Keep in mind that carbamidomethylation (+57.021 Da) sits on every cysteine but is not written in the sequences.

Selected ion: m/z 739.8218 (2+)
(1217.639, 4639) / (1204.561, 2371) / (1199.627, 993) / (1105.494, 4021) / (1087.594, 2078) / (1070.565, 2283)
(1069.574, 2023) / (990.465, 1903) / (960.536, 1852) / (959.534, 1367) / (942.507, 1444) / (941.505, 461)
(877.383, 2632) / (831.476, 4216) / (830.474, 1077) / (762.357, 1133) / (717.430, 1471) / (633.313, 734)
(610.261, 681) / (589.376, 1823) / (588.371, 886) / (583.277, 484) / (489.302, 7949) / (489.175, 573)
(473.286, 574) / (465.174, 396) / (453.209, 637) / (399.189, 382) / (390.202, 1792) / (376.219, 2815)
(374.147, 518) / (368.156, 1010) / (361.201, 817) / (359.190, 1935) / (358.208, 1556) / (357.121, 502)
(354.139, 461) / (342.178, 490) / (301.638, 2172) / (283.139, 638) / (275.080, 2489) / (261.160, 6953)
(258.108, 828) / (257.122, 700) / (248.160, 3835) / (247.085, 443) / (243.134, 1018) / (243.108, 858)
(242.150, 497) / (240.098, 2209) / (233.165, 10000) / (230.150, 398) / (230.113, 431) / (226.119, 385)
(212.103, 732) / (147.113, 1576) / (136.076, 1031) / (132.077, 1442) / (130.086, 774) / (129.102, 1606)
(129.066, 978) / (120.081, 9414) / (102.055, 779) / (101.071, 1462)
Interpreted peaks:
* 473.286 = y4
* 633.313 = y5 +C
* 762.357 = y6 +E
* 877.383 = y7 +D
* 990.465 = y8 +I
* 1105.494 = y9 +D
* 1204.561 = y10 +V
* 275.080 = b2 +NC
* 374.147 = b3 +V
* 489.175 = b4 +D
* 357.121 = b3-NH3
* 247.085 = a2
* 102.055 = imm(E)
Possible peptides:
1. NCVDIDECALNR: 99%
Mods: only the fixed ones
Precursor error: +0.1 ppm
Share of listed intensity explained: 16%
Bond coverage: 7 of 11
Precursor neutral mass: 1477.629 Da
Order taken from the database: N1-C2, A9-R12

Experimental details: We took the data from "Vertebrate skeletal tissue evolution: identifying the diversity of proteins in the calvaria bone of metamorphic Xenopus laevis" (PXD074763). Species sampled: Xenopus laevis. Conditions of this sample: material: calvaria bone (frontoparietal); time: stage NF60 (metamorphic tadpole). The protease here was trypsin. Instrument used: Q Exactive HF-X. These are deconvoluted peaks, so an ion of higher charge, the precursor included, can appear at its 1+ m/z.